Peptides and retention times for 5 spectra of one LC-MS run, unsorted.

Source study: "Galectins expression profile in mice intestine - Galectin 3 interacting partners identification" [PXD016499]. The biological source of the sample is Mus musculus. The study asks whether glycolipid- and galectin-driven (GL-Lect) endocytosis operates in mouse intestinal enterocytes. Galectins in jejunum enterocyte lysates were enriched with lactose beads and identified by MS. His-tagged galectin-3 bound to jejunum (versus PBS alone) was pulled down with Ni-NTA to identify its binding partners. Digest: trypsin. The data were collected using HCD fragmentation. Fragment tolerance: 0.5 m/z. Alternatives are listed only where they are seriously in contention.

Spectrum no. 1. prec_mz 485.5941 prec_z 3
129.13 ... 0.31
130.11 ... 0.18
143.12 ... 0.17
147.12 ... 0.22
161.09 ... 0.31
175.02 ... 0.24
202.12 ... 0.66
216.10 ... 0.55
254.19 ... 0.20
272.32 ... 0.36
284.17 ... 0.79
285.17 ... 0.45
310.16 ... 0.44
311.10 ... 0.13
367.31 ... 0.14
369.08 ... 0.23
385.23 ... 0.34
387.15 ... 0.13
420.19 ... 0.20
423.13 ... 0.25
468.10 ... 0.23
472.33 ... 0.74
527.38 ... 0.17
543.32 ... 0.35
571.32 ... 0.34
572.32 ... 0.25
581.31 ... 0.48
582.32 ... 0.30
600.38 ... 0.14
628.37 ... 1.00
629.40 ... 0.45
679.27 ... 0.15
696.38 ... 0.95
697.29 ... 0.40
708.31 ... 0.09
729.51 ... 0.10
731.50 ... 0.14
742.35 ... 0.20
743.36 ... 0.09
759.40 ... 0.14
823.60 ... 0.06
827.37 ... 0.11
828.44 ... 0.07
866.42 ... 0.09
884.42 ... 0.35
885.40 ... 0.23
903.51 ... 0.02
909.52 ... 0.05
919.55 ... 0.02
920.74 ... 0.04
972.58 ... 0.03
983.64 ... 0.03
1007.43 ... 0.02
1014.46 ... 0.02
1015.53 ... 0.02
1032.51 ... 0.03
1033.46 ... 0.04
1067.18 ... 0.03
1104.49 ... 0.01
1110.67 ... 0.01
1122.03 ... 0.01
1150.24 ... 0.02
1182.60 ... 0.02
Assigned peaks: 628.37 = b6 | 696.38 = y6 | 472.33 = b4 | 581.31 = y5 | 629.40 = b6 iso1 | 310.16 = y2 | 697.29 = y6 iso1 | 884.42 = y8 | 571.32 = b5 | 129.13 = y1-18 | 423.13 = y3 | 885.40 = y8 iso1 | 147.12 = y1 | 742.35 = b7-17 | 679.27 = y6-17 | 759.40 = b7 | 827.37 = y7 | 743.36 = b7-17 iso1 | 866.42 = y8-18 | 828.44 = y7 iso1 | 983.64 = y9 | 1032.51 = b10 | 1014.46 = b10-18
Likeliest peptide: LRTTVGMDGTLYK - firm
Eluted at 28.8 min

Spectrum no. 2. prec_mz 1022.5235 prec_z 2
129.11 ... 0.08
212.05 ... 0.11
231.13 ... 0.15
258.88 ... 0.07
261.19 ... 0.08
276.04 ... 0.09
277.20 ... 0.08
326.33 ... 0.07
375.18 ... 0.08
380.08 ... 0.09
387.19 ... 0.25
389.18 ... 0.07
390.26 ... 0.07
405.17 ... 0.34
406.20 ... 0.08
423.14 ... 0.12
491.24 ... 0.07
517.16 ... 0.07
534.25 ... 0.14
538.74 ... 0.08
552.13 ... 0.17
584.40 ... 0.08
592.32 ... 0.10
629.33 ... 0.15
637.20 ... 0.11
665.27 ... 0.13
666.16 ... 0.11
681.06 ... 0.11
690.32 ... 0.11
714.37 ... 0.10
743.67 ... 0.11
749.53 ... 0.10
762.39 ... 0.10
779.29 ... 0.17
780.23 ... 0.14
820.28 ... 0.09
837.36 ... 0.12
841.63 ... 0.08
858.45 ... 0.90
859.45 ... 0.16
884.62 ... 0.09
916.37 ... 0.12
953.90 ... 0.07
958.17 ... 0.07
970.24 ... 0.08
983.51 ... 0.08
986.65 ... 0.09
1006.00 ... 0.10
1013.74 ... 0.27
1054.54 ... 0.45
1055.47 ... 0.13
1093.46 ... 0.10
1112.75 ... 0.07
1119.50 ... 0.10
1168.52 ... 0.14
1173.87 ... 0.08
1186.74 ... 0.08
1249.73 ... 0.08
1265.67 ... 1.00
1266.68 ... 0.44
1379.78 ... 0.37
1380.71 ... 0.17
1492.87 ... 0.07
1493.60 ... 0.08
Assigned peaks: 1265.67 = y11 | 858.45 = y7 | 1054.54 = y9 | 1266.68 = y11 iso1 | 1379.78 = y12 | 405.17 = b3 | 1013.74 = precursor-18^2 | 387.19 = y3-17 or b3-18 | 779.29 = b6 | 552.13 = b4 | 1380.71 = y12 iso1 | 1168.52 = y10 or b10-18 | 534.25 = b4-18 | 1055.47 = y9 iso1 | 665.27 = b5 | 637.20 = a5 | 690.32 = y12^2 | 762.39 = b6-17 | 884.62 = y15^2 | 129.11 = y1-18 | 406.20 = b3 iso1 | 1186.74 = b10 | 958.17 = y16^2 | 1492.87 = y13 | 517.16 = y4
Likeliest peptide: EFQFLNPNPVPEDLEKK - firm
Eluted at 65.6 min

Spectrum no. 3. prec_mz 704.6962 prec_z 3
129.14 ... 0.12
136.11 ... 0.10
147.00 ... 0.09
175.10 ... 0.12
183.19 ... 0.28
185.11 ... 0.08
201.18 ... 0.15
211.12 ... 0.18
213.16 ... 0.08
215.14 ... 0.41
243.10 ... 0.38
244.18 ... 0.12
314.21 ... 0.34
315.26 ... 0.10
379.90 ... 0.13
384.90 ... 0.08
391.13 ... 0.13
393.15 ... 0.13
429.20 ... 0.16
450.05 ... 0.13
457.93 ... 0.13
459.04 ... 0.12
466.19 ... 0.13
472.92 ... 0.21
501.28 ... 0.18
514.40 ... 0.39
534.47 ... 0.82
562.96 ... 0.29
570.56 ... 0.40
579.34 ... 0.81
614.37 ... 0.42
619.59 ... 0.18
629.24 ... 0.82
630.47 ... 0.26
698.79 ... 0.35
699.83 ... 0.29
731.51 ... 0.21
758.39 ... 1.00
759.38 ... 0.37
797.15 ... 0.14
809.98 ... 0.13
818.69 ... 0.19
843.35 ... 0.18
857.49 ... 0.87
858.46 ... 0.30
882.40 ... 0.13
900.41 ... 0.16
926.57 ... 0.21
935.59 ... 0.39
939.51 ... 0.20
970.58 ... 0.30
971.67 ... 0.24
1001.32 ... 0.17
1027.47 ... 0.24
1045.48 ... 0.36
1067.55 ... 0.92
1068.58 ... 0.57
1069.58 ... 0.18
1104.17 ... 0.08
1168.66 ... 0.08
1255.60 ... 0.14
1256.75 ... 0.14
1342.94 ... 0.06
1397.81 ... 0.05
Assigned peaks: 758.39 = y5 | 1067.55 = y8 | 857.49 = y6 | 534.47 = y8^2 | 629.24 = y4 | 1068.58 = y8 iso1 | 614.37 = b5 | 215.14 = a2 | 514.40 = b9-18^2 | 935.59 = y15^2 | 243.10 = b2 | 759.38 = y5 iso1 | 1045.48 = b9 | 698.79 = precursor-18^3 | 314.21 = b3 | 970.58 = y7 | 858.46 = y6 iso1 | 562.96 = b10-18^2 | 1027.47 = b9-18 | 971.67 = y7 iso1 | 472.92 = b8^2 | 818.69 = y13^2 | 843.35 = b7 | 429.20 = y6^2 | 900.41 = y14^2 | 1255.60 = b11 | 379.90 = y5^2 | 466.19 = y3 | 129.14 = y1-18 | 136.11 = immonium Y | 147.00 = y1 | 1168.66 = y9 | 1397.81 = y11
Likeliest peptide: LEAYHTQTTPLVEYYRK - firm
Eluted at 32.2 min

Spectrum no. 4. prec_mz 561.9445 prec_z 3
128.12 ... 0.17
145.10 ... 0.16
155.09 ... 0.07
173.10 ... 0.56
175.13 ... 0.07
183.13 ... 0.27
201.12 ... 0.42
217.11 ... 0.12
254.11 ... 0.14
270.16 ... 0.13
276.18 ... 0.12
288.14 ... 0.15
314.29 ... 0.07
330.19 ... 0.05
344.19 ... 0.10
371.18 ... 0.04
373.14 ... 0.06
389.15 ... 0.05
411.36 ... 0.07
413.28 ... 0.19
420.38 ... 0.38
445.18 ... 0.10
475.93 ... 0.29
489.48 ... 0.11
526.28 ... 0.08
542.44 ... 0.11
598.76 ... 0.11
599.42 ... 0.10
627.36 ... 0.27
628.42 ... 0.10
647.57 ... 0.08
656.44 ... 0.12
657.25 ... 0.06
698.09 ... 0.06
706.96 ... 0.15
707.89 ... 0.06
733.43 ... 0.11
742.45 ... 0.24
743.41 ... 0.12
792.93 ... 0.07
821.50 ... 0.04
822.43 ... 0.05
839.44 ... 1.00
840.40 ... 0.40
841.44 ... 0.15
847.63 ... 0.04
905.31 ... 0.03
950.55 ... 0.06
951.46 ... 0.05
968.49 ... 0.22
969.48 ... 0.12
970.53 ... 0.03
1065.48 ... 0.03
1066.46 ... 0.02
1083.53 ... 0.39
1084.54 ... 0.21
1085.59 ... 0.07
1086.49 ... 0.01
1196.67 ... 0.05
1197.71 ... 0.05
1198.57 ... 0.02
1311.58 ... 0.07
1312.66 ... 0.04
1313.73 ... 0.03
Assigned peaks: 173.10 = a2 | 201.12 = b2 | 1083.53 = y10 | 183.13 = b2-18 | 742.45 = y14^2 | 1084.54 = y10 iso1 | 145.10 = y2^2 | 706.96 = y13^2 | 254.11 = b3-18 | 542.44 = y10^2 | 733.43 = y14-18^2 | 344.19 = y6^2 | 175.13 = y1 | 373.14 = y3-17 | 371.18 = b4 | 1065.48 = y10-18 | 1066.46 = y10-18 iso1
Likeliest peptide: EAAVETLAPDEPATNR - firm
Eluted at 27.9 min

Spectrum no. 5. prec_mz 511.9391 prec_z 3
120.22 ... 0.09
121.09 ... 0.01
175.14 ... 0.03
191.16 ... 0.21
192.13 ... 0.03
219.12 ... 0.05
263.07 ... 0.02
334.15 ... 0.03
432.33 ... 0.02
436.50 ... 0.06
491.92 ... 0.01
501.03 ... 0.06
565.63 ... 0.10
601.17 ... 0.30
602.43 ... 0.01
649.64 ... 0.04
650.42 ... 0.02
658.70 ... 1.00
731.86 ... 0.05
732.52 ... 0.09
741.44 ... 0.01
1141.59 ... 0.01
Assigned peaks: 658.70 = y12^2 | 601.17 = y11^2 | 191.16 = a2 | 565.63 = y10^2 | 120.22 = immonium F | 436.50 = y8^2 | 501.03 = y9^2 | 219.12 = b2 | 731.86 = y13^2 | 175.14 = y1 | 334.15 = b3 | 432.33 = y4 | 602.43 = y6
Likeliest peptide: AFDAEELRAVSVAR - firm
Eluted at 45.0 min